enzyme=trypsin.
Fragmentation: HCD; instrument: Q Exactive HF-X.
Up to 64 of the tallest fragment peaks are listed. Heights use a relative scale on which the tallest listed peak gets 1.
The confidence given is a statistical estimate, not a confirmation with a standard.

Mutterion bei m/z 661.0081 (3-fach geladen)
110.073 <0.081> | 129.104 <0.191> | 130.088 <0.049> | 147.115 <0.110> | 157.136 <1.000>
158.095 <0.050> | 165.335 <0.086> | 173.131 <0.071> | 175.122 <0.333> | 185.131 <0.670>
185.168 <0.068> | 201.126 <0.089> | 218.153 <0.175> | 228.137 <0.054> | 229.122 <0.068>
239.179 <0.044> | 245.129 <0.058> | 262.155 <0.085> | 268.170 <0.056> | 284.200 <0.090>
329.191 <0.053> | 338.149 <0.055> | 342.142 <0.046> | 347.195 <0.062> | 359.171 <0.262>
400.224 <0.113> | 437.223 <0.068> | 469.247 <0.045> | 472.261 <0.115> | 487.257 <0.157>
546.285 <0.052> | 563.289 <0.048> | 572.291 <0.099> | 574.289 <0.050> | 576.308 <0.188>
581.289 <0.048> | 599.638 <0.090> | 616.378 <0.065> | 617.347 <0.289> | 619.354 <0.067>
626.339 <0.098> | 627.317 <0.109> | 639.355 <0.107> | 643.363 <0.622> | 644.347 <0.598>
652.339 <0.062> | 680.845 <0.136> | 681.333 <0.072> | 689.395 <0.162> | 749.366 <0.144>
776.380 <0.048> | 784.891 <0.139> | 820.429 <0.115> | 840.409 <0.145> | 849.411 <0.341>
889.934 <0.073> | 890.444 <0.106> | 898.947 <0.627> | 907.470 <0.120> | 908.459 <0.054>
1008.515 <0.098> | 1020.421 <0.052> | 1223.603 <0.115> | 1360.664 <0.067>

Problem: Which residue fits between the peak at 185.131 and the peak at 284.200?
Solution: The observed gap, 99.069, agrees with the residue mass of valine (V), 99.068.

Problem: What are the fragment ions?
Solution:
- y1 +K, 147.115
- y2 +A, 218.153
- y3 +E, 347.195
- y5 +TQ, 576.308
- y6 +L, 689.395
- y7 +M, 820.429
- y8 +S, 907.470
- y9 +T, 1008.515
- y11 +SQ, 1223.603
- y12 +H, 1360.664
- y12 2+, 680.845
- y13 2+ +H, 749.366
- y14 2+ +A, 784.891
- y15 2+ +E, 849.411
- y16 2+ +V, 898.947
- b2 +AL, 185.131
- b3 +V, 284.200
- b9 2+, 487.257
- b11 2+ +TS, 581.289
- y1-H2O, 129.104
- y1-NH3, 130.088
- y2-NH3, 201.126
- y3-H2O, 329.191
- y4-H2O 2+, 229.122
- y8-NH3, 890.444
- y14-NH3 2+, 776.380
- y15-H2O 2+, 840.409
- y16-H2O 2+, 889.934
- b11-H2O 2+, 572.291
- a2, 157.136
- int(EAH), 338.149
- int(VEAH), 437.223
- imm(H), 110.073

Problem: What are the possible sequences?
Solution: ALVEAHHSQTSMLTQEAK
Match probability: 99%

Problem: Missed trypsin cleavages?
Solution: None.

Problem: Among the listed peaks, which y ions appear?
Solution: y1, y2, y3, y5, y6, y7, y8, y9, y11, y12, y13, y14, y15 and y16.

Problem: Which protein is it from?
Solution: PTS lactose/cellobiose transporter subunit IIA (CKN69_01830, A0A4R9CKQ2, Carnobacterium divergens), residues 49 to 66.

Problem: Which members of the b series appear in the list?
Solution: b2, b3, b9 and b11.